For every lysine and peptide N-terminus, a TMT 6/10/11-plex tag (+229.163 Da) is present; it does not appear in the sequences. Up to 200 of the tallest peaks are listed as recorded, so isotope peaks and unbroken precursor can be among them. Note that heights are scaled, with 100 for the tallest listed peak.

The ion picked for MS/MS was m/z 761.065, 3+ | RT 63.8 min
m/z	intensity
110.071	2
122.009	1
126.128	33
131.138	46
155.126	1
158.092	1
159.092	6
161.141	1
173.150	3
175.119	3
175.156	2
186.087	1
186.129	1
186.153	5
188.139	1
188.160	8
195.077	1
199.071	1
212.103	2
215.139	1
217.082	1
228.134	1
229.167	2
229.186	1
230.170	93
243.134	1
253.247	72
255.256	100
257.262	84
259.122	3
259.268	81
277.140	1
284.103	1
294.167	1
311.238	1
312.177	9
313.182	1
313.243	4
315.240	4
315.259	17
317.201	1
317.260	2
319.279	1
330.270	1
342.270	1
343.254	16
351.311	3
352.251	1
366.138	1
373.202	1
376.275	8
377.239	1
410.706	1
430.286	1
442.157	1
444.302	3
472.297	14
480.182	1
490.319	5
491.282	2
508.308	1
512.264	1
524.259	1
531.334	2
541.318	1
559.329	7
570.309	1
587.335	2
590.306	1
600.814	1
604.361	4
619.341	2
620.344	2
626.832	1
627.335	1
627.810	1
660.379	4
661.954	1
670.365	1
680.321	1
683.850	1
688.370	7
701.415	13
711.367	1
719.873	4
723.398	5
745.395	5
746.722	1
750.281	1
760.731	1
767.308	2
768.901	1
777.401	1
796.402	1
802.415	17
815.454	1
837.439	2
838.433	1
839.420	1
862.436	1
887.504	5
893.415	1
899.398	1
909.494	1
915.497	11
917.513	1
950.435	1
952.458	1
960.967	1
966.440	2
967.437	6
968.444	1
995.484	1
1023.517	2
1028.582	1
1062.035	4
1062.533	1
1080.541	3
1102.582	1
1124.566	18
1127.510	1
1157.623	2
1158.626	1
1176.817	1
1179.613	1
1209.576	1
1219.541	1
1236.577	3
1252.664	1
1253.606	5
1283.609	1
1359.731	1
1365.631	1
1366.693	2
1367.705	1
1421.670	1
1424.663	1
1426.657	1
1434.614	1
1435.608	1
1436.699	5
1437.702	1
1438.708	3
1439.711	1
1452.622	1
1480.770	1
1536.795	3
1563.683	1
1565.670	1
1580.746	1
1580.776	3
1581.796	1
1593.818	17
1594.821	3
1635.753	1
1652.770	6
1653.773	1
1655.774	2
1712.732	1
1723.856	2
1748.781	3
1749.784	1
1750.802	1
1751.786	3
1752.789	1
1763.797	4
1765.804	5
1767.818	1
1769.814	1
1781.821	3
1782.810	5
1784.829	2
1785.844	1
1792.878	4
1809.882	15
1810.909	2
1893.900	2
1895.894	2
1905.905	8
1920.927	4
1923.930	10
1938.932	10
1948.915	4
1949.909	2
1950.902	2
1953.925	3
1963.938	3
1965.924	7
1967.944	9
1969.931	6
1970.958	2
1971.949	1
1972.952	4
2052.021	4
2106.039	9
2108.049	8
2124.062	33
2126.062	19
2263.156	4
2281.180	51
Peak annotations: nothing assigned
Call: no reliable match
Observed mass: 2280.173 Da

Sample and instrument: Source species: Lathyrus oleraceus subsp. oleraceus. Recorded for this sample: material: seed protein isolate. The protein sample was treated with trypsin for digestion. Acquisition was done on Q Exactive.